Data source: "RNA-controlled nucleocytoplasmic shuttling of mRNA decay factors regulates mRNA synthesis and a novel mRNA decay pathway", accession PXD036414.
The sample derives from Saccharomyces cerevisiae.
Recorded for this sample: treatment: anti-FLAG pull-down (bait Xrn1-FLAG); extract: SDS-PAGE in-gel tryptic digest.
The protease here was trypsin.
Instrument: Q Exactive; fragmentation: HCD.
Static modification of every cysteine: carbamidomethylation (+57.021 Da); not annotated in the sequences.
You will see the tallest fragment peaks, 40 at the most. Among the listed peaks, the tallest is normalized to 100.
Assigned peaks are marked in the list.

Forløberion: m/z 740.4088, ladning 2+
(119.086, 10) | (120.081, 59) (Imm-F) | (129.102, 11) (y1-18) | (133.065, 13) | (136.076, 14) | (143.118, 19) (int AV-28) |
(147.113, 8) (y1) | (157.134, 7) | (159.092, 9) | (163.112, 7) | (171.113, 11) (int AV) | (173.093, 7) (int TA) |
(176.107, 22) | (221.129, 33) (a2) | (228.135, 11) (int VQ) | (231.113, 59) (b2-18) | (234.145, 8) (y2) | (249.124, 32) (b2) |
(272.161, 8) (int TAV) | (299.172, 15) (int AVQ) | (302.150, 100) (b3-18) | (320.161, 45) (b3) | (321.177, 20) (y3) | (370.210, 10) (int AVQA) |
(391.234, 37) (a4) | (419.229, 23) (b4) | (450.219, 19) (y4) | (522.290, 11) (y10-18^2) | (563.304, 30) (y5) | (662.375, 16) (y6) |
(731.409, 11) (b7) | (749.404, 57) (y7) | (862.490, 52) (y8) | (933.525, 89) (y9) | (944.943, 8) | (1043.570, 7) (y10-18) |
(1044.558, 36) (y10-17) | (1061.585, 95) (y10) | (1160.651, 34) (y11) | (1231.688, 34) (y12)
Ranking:
#1 FTAVQALSVIESSK: confident, 99%
Mods: none | Chemical formula: C66H110N16O22 | Error: +3.4 ppm | Bonds covered: 12 of 13 | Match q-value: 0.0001 | Residues the ladder does not order: F1-T2